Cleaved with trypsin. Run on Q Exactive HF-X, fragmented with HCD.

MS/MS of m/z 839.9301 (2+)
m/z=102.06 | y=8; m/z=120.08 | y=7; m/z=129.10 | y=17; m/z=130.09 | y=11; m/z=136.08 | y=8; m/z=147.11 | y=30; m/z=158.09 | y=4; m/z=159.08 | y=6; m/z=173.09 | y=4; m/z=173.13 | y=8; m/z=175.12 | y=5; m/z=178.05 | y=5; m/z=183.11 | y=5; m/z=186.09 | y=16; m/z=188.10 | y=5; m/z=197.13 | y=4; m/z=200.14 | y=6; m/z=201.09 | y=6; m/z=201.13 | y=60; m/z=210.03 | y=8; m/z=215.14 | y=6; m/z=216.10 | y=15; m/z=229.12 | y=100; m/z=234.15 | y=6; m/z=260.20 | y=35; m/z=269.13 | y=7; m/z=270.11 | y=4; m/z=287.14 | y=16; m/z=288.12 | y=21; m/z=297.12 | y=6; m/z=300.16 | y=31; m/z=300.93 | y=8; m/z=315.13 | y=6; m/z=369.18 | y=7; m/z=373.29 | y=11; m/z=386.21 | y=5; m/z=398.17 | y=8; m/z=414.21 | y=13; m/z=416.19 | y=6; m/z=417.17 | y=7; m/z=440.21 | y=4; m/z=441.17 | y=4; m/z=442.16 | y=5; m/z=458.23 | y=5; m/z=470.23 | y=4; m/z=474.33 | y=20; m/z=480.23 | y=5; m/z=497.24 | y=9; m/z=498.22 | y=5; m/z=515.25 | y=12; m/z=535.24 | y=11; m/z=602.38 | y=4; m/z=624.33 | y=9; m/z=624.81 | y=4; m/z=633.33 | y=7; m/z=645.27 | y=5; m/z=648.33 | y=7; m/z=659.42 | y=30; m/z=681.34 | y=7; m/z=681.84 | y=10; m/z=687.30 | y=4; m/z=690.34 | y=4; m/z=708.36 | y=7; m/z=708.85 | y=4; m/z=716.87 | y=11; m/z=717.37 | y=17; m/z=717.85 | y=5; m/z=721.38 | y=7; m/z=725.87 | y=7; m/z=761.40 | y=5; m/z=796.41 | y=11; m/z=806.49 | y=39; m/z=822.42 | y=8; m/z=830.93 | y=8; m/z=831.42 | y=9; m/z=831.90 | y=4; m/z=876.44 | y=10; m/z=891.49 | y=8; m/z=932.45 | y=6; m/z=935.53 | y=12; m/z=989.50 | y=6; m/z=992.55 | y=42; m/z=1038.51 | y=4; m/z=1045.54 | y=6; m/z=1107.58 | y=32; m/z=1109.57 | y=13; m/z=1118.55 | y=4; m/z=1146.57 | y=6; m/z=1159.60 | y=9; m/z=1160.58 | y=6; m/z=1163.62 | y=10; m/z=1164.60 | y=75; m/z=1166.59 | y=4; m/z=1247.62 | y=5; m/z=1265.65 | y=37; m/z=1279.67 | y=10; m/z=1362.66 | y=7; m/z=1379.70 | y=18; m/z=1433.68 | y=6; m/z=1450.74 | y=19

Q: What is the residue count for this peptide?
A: The peptide is 16 residues long.

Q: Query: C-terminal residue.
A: Lysine (K)

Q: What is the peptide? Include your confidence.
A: VEANTGN(+0.98)GEFGQTILK, probability 99%

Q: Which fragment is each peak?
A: 229.12 is b2, 1164.60 is y11, 201.13 is a2, 992.55 is y9, 806.49 is y7, 1265.65 is y12, 260.20 is y2, 1107.58 is y10, 300.16 is b3, 659.42 is y6, 147.11 is y1, 474.33 is y4, 1450.74 is y14, 1379.70 is y13, 129.10 is y1-H2O, 717.37 is y14-H2O++ isotope, 186.09 is int. AN, 287.14 is int. ANT, 216.10 is int. NT, 414.21 is b4, 515.25 is b5, 935.53 is y8, 716.87 is y14-H2O++, 373.29 is y3, 130.09 is y1-NH3, 681.84 is y13-NH3++, 624.33 is y12-H2O++, 831.42 is prec-H2O++ isotope, 497.24 is b5-H2O, 830.93 is prec-H2O++, 102.06 is imm. E, 681.34 is y13-H2O++, 120.08 is imm. F, 269.13 is int. ANT-H2O, 633.33 is y12++, 725.87 is y14++, 315.13 is int. EAN, 201.09 is int. EA, 297.12 is int. EAN-H2O, 215.14 is int. TI, 159.08 is int. TG, 498.22 is b5-NH3, 386.21 is a4, 188.10 is int. NT-CO, 173.09 is int. EA-CO, 624.81 is y12-NH3++, 197.13 is int. TI-H2O, 158.09 is int. AN-CO, 687.30 is b7

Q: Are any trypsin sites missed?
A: No, none.

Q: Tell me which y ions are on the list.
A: y1, y2, y3, y4, y6, y7, y8, y9, y10, y11, y12, y13 and y14.